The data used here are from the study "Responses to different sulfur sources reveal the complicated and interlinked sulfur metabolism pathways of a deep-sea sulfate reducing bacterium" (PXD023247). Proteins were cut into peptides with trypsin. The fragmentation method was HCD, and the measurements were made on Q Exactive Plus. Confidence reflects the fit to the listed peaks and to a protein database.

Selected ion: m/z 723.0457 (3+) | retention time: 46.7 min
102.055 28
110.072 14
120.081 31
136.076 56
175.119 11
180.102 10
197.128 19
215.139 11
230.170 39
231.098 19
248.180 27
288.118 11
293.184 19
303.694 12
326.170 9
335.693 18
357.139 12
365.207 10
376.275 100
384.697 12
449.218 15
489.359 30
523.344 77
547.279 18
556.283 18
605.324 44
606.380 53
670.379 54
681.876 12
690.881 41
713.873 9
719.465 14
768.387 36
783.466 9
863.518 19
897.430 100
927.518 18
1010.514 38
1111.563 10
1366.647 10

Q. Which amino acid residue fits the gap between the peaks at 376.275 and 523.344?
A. A difference of 147.069 is observed; it matches phenylalanine (F), residue mass 147.068.

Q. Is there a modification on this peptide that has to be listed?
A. Yes. On the peptide: a TMT 6/10/11-plex tag on the N-terminus, oxidation on M13 and a TMT 6/10/11-plex tag on K15.

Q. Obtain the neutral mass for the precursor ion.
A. (m/z − 1.00728) × 3 = 2166.115 Da.

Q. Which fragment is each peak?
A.
376.275: y1 +K(tmt)
523.344: y2 +F
670.379: y3 +M(ox)
335.693: y3++
783.466: y4 +I
927.518: y6 +GS
605.324: b4
768.387: b5 +Y
897.430: b6 +E
1010.514: b7 +I
1111.563: b8 +T
606.380: y3-CH4SO
303.694: y3-CH4SO++
719.465: y4-CH4SO
863.518: y6-CH4SO
1366.647: b11-H2O
197.128: internal IT-H2O
215.139: internal IT
231.098: internal TE
288.118: internal TEG
102.055: imm(E)
120.081: imm(F)
136.076: imm(Y)
230.170: cleaved tag

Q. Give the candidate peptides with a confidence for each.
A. (tmt)-GFGNYEITEGSIM(ox)FK(tmt), probability 99%

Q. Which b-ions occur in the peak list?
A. b4, b5, b6, b7 and b8.

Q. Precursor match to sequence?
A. The error is +3.7 ppm relative to the theoretical m/z of 723.0430.

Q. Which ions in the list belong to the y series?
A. y1, y2, y3, y4 and y6.